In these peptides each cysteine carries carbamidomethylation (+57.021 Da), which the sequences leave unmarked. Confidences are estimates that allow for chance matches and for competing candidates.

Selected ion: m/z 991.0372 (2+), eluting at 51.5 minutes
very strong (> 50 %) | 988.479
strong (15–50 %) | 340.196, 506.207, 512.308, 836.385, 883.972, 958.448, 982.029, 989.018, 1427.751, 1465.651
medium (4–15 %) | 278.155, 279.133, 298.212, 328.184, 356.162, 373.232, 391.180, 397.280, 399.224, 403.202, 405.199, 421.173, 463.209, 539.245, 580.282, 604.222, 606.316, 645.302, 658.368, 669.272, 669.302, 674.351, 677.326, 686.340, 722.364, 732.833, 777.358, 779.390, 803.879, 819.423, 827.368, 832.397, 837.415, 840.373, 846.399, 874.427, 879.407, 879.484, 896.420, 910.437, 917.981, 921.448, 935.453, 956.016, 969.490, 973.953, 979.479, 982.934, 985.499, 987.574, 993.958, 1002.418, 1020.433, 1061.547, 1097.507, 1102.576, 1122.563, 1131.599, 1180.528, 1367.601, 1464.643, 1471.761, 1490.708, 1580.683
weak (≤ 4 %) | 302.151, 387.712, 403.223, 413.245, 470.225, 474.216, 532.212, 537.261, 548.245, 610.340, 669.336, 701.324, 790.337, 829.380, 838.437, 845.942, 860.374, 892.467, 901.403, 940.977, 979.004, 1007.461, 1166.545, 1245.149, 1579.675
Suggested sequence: ITPNKPIDGPLDDLTIMK (probable, 90%)
Elemental formula: C88H149N21O28S
Precursor mass error: -0.2 ppm
Cleavages seen: 5 of 17
Measured neutral mass: 1980.060 Da
Order taken from the database: I1-T2, P3-K5, P6-D8, G9-I16
Explained peaks:
278.155: y2
879.484: b8
883.972: y16++
917.981: b17++
982.029: precursor-H2O++
1102.576: y10
1427.751: y13
1471.761: b14-H2O

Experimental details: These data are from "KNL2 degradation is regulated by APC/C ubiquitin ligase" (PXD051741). The sample was taken from Arabidopsis thaliana. Conditions of this sample: extract: IgG bead affinity purification, in-gel tryptic digest. Digestion enzyme: trypsin. Mass spectrometer: maXis.